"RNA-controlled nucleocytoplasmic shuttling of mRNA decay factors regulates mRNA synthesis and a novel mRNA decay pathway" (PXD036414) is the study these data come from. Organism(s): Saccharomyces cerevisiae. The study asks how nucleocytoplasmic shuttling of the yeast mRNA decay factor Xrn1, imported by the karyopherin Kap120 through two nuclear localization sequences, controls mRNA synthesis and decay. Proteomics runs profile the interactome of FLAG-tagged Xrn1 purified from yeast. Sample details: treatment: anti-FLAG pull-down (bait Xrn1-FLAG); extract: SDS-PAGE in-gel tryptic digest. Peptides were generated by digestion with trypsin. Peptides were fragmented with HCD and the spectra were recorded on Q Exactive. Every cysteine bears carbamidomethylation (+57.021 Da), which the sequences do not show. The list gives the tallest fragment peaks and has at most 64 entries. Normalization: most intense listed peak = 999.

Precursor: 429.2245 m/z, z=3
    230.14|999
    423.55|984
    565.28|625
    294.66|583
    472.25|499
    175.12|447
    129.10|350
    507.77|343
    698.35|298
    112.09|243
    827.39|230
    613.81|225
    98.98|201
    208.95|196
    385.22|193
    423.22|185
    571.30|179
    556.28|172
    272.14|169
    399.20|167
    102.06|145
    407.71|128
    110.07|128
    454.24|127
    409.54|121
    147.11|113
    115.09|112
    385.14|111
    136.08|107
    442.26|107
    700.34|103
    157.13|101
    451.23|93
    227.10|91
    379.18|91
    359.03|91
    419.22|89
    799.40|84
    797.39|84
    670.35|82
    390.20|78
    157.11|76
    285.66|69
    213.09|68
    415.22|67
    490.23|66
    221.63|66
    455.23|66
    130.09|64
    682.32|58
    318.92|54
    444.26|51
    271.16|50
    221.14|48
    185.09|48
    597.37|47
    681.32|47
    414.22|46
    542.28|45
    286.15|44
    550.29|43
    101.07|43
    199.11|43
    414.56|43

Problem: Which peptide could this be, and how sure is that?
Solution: RDLSPEEQRR 99%

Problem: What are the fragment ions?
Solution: 230.14 = y3 2+, 423.55 = precursor-NH3 3+, 565.28 = y9 2+, 294.66 = y4 2+, 472.25 = b4, 175.12 = y1, 507.77 = y8 2+, 698.35 = b6, 112.09 = R-NH3 immonium, 827.39 = b7, 385.22 = b3, 423.22 = precursor-H2O 3+, 571.30 = y4-NH3, 556.28 = b9 2+, 272.14 = b2, 399.20 = y6-NH3 2+, 102.06 = E immonium, 407.71 = y6 2+, 454.24 = b4-H2O, 442.26 = y3-NH3, 700.34 = y5-NH3, 451.23 = y7 2+, 227.10 = internal-PE, 799.40 = a7, 797.39 = y6-NH3, 670.35 = a6, 157.11 = y1-H2O, 285.66 = y4-H2O 2+, 221.63 = y3-NH3 2+, 444.26 = a4, 185.09 = internal-SP, 681.32 = b6-NH3, 286.15 = y4-NH3 2+, 101.07 = Q immonium, 199.11 = internal-PE-CO

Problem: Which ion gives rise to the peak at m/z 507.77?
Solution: m/z 507.77 is identified as y8 2+, representing the last 8 residues (LSPEEQRR), charge 2+.

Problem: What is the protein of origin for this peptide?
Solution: Deadenylation-dependent mRNA-decapping factor PAT1 (PAT1, P25644), residues 252 to 261.

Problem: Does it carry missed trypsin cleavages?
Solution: 2, C-terminal to R1 and R9.